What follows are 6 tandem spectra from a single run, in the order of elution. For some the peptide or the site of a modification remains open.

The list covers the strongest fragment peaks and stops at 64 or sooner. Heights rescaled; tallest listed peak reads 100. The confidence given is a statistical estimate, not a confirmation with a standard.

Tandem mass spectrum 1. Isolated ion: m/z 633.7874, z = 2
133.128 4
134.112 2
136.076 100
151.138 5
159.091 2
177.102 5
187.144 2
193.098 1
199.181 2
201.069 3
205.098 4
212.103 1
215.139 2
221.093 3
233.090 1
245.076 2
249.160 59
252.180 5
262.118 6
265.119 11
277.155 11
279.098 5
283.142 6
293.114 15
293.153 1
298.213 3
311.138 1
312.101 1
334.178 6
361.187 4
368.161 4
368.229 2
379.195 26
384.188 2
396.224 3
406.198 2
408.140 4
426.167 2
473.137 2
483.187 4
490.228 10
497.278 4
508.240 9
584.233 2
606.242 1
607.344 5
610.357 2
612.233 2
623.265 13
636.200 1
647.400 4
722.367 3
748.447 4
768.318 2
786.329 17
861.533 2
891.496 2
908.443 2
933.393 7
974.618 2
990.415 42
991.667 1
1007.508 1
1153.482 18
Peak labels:
m/z 133.13: y_1-H2O
m/z 134.11: y_1-NH3
m/z 136.08: imm. Y
m/z 151.14: y_1
m/z 177.10: int. GF-CO
m/z 193.10: int. YG-CO
m/z 205.10: int. GF
m/z 221.09: int. YG
m/z 245.08: int. DE
m/z 249.16: a_2
m/z 277.16: b_2
m/z 279.10: int. YD
m/z 311.14: int. FY
m/z 334.18: b_3
m/z 361.19: y_2-H2O
m/z 368.16: int. YGF
m/z 379.20: y_2
m/z 408.14: int. YDE
m/z 426.17: int. FYD
m/z 473.14: int. DEC[+125.0477]
m/z 483.19: int. GFYD
m/z 490.23: y_3-H2O
m/z 508.24: y_3
m/z 606.24: y_4-NH3
m/z 623.27: y_4
m/z 636.20: int. YDEC[+125.0477]
m/z 768.32: y_5-H2O
m/z 786.33: y_5
m/z 933.39: y_6
m/z 990.42: y_7
m/z 1153.48: y_8
First choice: IYGFYDEC[+125.0477]K[+4.0251]
Match confidence: fairly high
Next best: none found

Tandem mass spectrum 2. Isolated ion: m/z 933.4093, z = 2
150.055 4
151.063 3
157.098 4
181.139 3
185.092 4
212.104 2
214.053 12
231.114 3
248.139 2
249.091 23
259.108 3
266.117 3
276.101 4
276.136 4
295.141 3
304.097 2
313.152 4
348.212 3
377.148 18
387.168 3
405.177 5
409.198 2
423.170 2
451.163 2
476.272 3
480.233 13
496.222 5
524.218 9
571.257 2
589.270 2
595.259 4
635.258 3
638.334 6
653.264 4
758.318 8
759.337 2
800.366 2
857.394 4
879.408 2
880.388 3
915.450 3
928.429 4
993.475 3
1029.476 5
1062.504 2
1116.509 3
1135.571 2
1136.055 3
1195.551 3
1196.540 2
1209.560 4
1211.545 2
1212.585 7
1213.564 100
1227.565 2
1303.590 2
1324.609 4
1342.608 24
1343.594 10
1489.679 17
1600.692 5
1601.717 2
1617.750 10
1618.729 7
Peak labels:
m/z 181.14: y_1
m/z 185.09: b_2-CH4SO
m/z 248.14: int. QF-CO
m/z 249.09: b_2
m/z 276.10: int. M[+15.9949]Q
m/z 276.14: int. QF
m/z 313.15: b_3-CH4SO
m/z 377.15: b_3
m/z 387.17: int. QFE-H2O
m/z 405.18: int. QFE
m/z 409.20: y_2
m/z 423.17: int. M[+15.9949]QF
m/z 480.23: y_3
m/z 496.22: a_4
m/z 524.22: b_4
m/z 595.26: y_4
m/z 635.26: b_5-H2O
m/z 653.26: b_5
m/z 758.32: y_5
m/z 800.37: y_13-H2O 2+
m/z 857.39: y_6
m/z 928.43: y_7
m/z 1029.48: y_8
m/z 1116.51: y_9
m/z 1195.55: y_10-H2O
m/z 1196.54: y_10-NH3
m/z 1213.56: y_10
m/z 1324.61: y_11-H2O
m/z 1342.61: y_11
m/z 1489.68: y_12
m/z 1600.69: y_13-NH3
m/z 1617.75: y_13
First choice: TM[+15.9949]QFEPSTAVYDAC[+125.0477]R[+6.0201]
Match confidence: fairly high
Next best: none found

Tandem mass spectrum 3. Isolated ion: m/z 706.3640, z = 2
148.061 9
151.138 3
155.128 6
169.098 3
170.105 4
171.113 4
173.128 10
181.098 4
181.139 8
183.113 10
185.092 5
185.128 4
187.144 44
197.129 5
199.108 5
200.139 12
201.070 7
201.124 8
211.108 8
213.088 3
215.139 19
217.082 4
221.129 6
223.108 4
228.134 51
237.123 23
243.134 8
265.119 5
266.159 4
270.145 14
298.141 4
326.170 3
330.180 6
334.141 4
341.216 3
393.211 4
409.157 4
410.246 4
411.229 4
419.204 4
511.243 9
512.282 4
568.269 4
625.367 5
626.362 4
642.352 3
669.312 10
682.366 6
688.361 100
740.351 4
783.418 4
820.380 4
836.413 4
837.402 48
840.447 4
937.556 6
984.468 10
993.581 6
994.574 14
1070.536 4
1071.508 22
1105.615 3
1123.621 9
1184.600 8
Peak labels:
m/z 155.13: y_1
m/z 200.14: a_2
m/z 211.11: b_2-NH3
m/z 228.13: b_2
m/z 266.16: y_2-NH3
m/z 270.15: int. PAT
m/z 341.22: b_3
m/z 410.25: b_4-H2O
m/z 411.23: b_4-NH3
m/z 419.20: y_7 2+
m/z 511.24: y_3
m/z 568.27: y_4
m/z 669.31: y_5
m/z 740.35: y_6
m/z 820.38: y_7-NH3
m/z 837.40: y_7
m/z 984.47: y_8
m/z 1071.51: y_9
m/z 1184.60: y_10
First choice: LNISFPATGC[+125.0477]QK[+8.0142]
Match confidence: fairly high
Next best: none found

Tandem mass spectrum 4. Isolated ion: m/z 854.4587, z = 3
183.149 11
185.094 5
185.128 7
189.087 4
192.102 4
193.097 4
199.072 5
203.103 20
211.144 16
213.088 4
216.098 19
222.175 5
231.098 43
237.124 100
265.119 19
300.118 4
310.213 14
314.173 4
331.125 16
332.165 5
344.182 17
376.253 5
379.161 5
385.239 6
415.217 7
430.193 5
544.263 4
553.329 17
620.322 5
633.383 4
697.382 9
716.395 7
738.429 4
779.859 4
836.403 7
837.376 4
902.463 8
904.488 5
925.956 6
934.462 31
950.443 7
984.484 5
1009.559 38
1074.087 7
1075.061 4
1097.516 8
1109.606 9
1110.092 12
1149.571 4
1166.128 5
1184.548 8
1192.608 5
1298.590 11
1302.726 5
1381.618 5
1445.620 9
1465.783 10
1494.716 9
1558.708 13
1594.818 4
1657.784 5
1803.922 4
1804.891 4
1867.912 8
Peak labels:
m/z 203.10: a_2
m/z 213.09: b_2-H2O
m/z 222.18: y_2
m/z 231.10: b_2
m/z 314.17: int. ELA
m/z 332.17: int. TVM
m/z 344.18: b_3
m/z 385.24: y_3
m/z 415.22: b_4
m/z 544.26: b_5
m/z 553.33: y_5
m/z 716.40: y_6
m/z 904.49: y_16 2+
m/z 1009.56: y_18 2+
m/z 1074.09: y_19 2+
m/z 1109.61: y_20 2+
First choice: TELAEPIAIR[Label:13C(6)]PTSETVMYPAYAK[Label:2H(4)]
Match confidence: fairly high
Next best: none found
PTMs: a heavy SILAC label on R10 and a SILAC label on K23; Elemental formula: C109[13C]6H179[2H]4N27O36S

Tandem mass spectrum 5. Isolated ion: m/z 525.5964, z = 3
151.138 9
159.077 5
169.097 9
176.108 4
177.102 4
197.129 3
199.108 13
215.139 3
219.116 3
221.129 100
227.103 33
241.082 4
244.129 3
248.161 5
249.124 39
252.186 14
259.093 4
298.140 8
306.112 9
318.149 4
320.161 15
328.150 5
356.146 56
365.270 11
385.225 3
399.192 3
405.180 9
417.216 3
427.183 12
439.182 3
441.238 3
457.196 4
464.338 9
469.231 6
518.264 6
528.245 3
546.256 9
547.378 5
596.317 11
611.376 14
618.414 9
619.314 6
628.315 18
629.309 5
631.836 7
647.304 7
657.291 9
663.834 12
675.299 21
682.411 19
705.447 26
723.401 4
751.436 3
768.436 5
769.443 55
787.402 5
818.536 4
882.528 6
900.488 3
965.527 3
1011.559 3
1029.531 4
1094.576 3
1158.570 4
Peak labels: nothing assigned
First choice: unassigned

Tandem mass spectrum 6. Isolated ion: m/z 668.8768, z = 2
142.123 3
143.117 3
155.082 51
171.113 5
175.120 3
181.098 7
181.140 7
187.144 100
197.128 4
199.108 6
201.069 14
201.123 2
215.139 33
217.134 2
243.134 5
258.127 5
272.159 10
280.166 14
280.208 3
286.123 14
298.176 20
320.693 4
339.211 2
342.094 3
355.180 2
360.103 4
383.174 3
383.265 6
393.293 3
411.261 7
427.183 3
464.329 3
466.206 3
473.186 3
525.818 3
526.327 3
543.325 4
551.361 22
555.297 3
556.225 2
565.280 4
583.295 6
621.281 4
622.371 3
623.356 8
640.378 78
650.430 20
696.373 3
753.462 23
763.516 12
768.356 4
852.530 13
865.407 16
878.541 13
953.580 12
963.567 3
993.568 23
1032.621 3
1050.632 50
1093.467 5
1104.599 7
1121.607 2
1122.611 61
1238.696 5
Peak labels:
m/z 181.14: y_1
m/z 187.14: a_2
m/z 197.13: b_2-H2O
m/z 215.14: b_2
m/z 243.13: int. IE
m/z 272.16: int. SAL
m/z 280.21: y_2
m/z 342.09: int. EDD-H2O
m/z 360.10: int. EDD
m/z 393.29: y_3
m/z 464.33: y_4
m/z 473.19: int. IEDD
m/z 551.36: y_5
m/z 556.23: b_5-H2O
m/z 650.43: y_6
m/z 763.52: y_7
m/z 878.54: y_8
m/z 993.57: y_9
m/z 1104.60: y_10-H2O
m/z 1122.61: y_10
First choice: TIEDDLVSALVR[Label:13C(6)]
Match confidence: high
Next best: none found
PTMs: a heavy SILAC label on R12; Elemental formula: C51[13C]6H99N15O21

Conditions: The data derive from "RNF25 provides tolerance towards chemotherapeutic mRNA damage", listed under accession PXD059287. The sample material stems from Homo sapiens. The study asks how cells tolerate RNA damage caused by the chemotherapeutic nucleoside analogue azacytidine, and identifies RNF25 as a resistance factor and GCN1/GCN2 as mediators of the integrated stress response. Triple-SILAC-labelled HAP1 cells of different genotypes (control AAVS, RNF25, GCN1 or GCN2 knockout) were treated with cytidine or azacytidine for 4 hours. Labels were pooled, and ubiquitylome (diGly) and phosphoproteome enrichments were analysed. Sample details: strain: HAP1; material: cells; dose: 5 µM; time: 4 hours; extract: diGly (ubiquitin remnant) peptide enrichment. The digestion used trypsin. Instrument used: Q Exactive Plus. Fragmentation used: HCD.